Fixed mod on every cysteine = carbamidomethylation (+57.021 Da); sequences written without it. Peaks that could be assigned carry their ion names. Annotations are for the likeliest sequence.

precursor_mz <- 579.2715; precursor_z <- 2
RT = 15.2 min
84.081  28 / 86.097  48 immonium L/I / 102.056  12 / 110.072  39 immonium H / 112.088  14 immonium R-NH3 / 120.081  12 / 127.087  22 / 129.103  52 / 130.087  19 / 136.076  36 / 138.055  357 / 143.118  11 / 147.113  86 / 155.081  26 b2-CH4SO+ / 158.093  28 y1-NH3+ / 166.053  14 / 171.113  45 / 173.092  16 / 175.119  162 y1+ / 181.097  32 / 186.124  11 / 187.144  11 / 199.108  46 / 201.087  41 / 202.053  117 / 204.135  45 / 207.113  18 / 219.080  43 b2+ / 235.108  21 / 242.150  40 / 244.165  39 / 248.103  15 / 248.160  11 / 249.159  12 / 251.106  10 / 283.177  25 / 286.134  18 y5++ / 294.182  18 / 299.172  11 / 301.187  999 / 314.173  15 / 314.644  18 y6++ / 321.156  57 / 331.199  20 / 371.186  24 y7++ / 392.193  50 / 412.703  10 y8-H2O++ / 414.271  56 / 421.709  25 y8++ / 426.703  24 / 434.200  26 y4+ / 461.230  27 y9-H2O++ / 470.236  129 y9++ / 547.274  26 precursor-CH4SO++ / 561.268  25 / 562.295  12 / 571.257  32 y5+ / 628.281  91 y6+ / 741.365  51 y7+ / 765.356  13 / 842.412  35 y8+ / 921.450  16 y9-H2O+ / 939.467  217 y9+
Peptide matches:
#1 AM[Oxidation]PTIGHGSDR 99%
PTMs: oxidation on M2; Chemical formula: C46H76N16O17S; Calculated monoisotopic mass: 1156.5295 Da; Precursor mass error: -0.9 ppm; Share of listed intensity explained: 31%; Measured neutral mass: 1156.528 Da

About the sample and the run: Species listed for the study: Caenorhabditis elegans and Homo sapiens. Digestion of the proteins employed trypsin. Instrument: Q Exactive HF, HCD.